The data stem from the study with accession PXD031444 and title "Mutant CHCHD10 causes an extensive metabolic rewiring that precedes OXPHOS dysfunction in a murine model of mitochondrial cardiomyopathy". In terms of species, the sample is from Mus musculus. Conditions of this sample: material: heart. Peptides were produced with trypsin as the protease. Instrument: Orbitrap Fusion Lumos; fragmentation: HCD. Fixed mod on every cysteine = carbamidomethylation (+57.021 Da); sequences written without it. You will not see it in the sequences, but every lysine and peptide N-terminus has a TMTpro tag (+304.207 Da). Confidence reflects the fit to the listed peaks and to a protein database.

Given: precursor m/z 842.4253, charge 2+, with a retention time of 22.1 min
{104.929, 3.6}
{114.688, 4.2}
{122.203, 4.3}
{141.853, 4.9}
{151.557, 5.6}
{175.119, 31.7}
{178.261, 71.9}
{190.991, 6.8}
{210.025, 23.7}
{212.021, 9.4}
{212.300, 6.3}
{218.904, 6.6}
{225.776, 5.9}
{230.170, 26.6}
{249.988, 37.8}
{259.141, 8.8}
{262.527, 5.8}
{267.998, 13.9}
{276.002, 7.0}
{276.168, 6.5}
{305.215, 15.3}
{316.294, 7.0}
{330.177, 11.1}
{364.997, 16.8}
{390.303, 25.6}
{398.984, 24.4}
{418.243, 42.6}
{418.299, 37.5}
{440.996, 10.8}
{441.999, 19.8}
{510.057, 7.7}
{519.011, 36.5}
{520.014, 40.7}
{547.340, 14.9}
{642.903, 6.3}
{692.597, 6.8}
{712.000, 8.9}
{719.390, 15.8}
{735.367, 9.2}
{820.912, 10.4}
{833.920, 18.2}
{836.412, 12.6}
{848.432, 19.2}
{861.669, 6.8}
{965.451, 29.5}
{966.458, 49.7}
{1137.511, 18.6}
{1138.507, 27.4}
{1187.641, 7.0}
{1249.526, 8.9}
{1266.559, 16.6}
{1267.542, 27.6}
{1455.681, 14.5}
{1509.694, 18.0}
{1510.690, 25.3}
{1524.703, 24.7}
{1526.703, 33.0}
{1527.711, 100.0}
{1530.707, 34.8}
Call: IEGDETSTEAATR (almost certain, 99%)
Error: +4.6 ppm | Explained intensity: 30% | Cleavages seen: 8 of 12 | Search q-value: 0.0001 | Protein's organism: Mus musculus | Neutral mass: 1682.836 Da
Labelled peaks:
y1 175.119
y2-NH3 259.141
y2 276.168
intact tag 305.215
y3-NH3 330.177
a1 390.303
y4 418.243
b1 418.299
b2 547.340
b4 719.390
y7 735.367
precursor-NH3^2 833.920
y8 836.412
b5 848.432
y9 965.451
y11 1137.511
y12-NH3 1249.526
y12 1266.559